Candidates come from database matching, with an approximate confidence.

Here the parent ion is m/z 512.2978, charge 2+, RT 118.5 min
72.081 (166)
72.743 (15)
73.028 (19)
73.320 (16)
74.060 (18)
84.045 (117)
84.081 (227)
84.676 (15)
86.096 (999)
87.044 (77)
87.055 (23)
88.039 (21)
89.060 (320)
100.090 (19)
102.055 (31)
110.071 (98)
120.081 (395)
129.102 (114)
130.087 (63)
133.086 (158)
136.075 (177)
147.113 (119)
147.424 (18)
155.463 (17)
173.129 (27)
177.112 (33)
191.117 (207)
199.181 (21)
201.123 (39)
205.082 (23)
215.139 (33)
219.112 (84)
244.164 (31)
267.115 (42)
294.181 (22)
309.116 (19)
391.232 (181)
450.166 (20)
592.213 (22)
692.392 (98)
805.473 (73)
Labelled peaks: 147.11 (y1 +K); 294.18 (y2 +F); 391.23 (y3 +P); 692.39 (y6 +TSL); 805.47 (y7 +I); 219.11 (b2 +AF); 129.10 (y1-H2O); 130.09 (y1-NH3); 191.12 (a2); 173.13 (internal SL-CO); 201.12 (internal SL); 215.14 (internal IT); 74.06 (T immonium); 84.08 (K-NH3 immonium); 86.10 (L/I immonium); 120.08 (F immonium)
Rank 1: AFITSLPFK, probability 99%
Modified residues: none | Mass error: +1.0 ppm | Bond coverage: 5 of 8

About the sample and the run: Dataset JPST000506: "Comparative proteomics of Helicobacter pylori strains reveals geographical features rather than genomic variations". The sample: organism: Helicobacter pylori. Proteins were digested with trypsin.